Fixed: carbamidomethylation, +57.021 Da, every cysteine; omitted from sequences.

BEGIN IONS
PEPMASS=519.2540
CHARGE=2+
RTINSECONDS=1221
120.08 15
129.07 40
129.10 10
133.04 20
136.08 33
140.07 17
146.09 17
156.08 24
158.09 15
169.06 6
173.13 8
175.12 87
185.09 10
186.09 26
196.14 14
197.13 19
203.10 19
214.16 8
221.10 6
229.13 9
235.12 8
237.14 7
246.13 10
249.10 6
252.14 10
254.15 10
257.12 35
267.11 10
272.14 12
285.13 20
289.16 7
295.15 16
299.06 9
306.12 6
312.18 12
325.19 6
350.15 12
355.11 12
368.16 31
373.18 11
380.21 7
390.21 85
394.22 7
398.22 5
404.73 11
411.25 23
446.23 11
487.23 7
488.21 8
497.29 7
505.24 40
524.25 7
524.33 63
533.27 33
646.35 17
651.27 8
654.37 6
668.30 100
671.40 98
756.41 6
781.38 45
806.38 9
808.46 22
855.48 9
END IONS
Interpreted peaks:
| m/z | ion |
|---|---|
| 129.07 | b2 |
| 136.08 | immonium Y |
| 158.09 | y1-NH3 |
| 175.12 | y1 |
| 186.09 | int(GQ) |
| 229.13 | a3 |
| 257.12 | b3 |
| 272.14 | y2-NH3 |
| 289.16 | y2 |
| 373.18 | y3-NH3 |
| 390.21 | y3 |
| 487.23 | y4-H2O |
| 488.21 | y4-NH3 |
| 505.24 | y4 |
| 533.27 | b5 |
| 651.27 | y5-NH3 |
| 668.30 | y5 |
| 781.38 | y6 |
Interpretation: AGQIYDTNR 0.99
PTMs: none | Chemical formula: C43H68N14O16 | Backbone bonds with an ion: 7 of 8 | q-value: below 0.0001 | From protein: Molybdopterin molybdenumtransferase (moeA, B4ESX7) | Protein positions: 200-208 | Observed mass: 1036.493 Da
Another precursor seems to contribute: TEHFIVHR, charge 2, m/z 519.78; its peaks: y2 312.18, b3 368.16, y3 411.25, y4 524.33, y5 671.40, y6 808.46

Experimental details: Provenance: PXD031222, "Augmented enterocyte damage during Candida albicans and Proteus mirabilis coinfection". Species listed for the study: Candida albicans and Proteus mirabilis HI4320. Digested with trypsin. Spectrometer: Q Exactive HF.